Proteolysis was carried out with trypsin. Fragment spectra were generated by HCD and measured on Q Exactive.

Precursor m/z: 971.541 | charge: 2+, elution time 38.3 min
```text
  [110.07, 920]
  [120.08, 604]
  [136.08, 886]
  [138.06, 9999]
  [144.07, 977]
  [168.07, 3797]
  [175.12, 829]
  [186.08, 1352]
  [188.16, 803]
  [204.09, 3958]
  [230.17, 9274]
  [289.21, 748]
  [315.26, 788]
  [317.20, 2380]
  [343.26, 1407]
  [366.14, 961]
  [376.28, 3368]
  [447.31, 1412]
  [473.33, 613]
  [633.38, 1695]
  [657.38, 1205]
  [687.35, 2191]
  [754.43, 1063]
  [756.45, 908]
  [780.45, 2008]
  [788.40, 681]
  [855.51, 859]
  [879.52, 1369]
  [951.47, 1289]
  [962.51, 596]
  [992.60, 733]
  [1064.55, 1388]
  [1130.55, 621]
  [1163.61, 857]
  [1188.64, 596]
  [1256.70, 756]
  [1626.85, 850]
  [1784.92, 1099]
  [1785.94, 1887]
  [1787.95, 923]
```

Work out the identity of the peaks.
{"230.17": "cleaved tag", "376.28": "y1", "343.26": "b1", "657.38": "b4", "754.43": "y4", "756.45": "b5", "136.08": "Y immonium", "855.51": "b6", "315.26": "a1", "120.08": "F immonium", "1188.64": "b9"}

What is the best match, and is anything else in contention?
(tmt)-LQGEVVAFDYQSK(tmt)
Estimated confidence: 0.99
Close rivals: none